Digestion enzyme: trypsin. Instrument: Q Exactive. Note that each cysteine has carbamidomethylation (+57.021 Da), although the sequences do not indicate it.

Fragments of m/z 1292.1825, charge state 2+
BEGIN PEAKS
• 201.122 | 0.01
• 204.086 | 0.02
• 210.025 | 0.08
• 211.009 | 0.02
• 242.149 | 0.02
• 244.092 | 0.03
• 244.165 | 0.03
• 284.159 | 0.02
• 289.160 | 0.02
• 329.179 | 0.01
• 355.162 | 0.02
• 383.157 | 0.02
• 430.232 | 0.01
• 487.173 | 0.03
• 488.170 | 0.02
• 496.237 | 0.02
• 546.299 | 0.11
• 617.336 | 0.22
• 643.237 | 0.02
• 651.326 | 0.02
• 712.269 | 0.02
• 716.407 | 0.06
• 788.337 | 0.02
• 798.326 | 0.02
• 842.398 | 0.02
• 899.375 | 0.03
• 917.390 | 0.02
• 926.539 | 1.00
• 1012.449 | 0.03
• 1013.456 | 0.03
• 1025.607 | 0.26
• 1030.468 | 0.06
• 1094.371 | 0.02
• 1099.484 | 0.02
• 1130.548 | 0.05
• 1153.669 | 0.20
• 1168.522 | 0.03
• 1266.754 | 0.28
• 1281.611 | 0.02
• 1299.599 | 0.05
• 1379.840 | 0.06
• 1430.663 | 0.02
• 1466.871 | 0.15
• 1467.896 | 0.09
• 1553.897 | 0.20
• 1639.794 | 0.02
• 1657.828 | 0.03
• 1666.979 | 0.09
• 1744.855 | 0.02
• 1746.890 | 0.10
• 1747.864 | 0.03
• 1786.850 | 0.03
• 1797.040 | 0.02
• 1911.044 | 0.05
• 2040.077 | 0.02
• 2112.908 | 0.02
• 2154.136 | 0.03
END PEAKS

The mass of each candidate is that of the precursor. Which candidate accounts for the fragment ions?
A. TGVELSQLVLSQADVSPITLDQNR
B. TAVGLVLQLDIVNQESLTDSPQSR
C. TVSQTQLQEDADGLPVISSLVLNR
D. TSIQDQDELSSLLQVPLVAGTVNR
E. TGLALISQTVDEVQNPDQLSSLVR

It is D, TSIQDQDELSSLLQVPLVAGTVNR. The number of matched b and y ions is 1 for A, 1 for B, 3 for C, 19 for D and 0 for E.

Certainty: 99%
Peaks accounted for: 289.160 [y_2] | 546.299 [y_5] | 617.336 [y_6] | 716.407 [y_7] | 926.539 [y_9] | 1025.607 [y_10] | 1153.669 [y_11] | 1266.754 [y_12] | 1379.840 [y_13] | 1466.871 [y_14] | 1553.897 [y_15] | 1666.979 [y_16] | 1911.044 [y_18] | 2154.136 [y_20] | 430.232 [b_4] | 788.337 [b_7] | 917.390 [b_8] | 1030.468 [b_9] | 1657.828 [b_15] | 284.159 [b_3-H2O] | 899.375 [b_8-H2O] | 1012.449 [b_9-H2O] | 1099.484 [b_10-H2O] | 1299.599 [b_12-H2O] | 201.122 [SI internal] | 242.149 [IQ internal] | 244.092 [QD internal] | 329.179 [SIQ internal] | 1013.456 [b_9-H2O M+1]